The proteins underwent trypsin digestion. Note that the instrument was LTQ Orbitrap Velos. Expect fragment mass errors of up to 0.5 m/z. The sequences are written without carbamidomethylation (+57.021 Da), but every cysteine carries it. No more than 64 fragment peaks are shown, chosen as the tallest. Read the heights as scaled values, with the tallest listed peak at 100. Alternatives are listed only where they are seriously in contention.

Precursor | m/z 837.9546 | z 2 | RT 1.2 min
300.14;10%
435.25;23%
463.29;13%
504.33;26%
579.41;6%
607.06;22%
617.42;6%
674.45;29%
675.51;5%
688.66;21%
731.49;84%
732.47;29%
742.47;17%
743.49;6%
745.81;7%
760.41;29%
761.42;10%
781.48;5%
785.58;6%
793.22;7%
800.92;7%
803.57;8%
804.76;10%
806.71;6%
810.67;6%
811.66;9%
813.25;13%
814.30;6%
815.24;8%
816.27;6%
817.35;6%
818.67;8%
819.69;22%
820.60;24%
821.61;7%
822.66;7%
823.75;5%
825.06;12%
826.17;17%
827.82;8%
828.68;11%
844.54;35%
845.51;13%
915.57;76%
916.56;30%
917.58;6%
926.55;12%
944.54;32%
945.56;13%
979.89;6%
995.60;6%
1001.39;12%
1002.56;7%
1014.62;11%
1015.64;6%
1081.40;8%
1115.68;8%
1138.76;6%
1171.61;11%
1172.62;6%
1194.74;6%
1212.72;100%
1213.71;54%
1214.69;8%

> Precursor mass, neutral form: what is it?
Taking the proton mass 1.00728 off the m/z and then multiplying by 2 gives 1673.895 Da.

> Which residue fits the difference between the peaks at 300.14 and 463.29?
Between the peaks lies a gap of 163.15, matching tyrosine (Y), for which the residue mass is 163.06.

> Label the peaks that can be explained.
mz,ion
504.33,y4
617.42,y5 +I
674.45,y6 +G
731.49,y7 +G
844.54,y8 +I
915.57,y9 +A
1014.62,y10 +V
1115.68,y11 +T
1212.72,y12 +P
607.06,y12^2+
688.66,y13^2+ +Y
781.48,y15^2+ +AD
300.14,b3 +LAD
463.29,b4 +Y
760.41,b7 +PTV
944.54,b9 +AI
1171.61,b12 +GGI
1194.74,y12-H2O
742.47,b7-H2O
926.55,b9-H2O
435.25,a4
675.51,y6 iso1
743.49,b7-H2O iso1
761.42,b7 iso1
845.51,y8 iso1
916.56,y9 iso1
945.56,b9 iso1
1015.64,y10 iso1
1172.62,b12 iso1
1213.71,y12 iso1

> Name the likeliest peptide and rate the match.
LADYPTVAIGGISLER - 99%